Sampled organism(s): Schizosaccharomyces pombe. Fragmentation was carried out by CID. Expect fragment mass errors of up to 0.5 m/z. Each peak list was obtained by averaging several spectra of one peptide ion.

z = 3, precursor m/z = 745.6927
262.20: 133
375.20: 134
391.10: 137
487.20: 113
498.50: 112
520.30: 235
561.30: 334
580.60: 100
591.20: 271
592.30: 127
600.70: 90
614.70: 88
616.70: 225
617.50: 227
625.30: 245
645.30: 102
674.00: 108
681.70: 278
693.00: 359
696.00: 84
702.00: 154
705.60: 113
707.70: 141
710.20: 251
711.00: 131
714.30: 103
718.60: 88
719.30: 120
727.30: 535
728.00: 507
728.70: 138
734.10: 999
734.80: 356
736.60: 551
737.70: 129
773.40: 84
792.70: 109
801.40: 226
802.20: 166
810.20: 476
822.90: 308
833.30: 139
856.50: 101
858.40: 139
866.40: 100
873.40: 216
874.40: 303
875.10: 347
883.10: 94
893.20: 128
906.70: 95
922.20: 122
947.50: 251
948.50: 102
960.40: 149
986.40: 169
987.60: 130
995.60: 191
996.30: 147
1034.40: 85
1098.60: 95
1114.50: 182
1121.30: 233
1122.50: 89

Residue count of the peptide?
It contains 19 residues.

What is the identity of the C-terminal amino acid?
It is arginine (R).

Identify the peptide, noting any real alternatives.
INFLEQQLQSSNNQAEESR
Estimated probability: 99%

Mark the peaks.
ion	m/z
y2	262.20
y3	391.10
y4	520.30
y5	591.20
y6	719.30
y7	833.30
y8	947.50
y9	1034.40
y10	1121.30
y10(2+)	561.30
y11(2+)	625.30
y12(2+)	681.70
y14(2+)	810.20
y15(2+)	874.40
b3	375.20
b7	873.40
b8	986.40
b9	1114.50
b12(2+)	702.00
b14(2+)	822.90
b15(2+)	858.40
b6-18	727.30
b12-18(2+)	693.00
y5 isotope	592.30
y8 isotope	948.50
y10 isotope	1122.50

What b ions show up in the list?
b3, b7, b8, b9, b12, b14 and b15.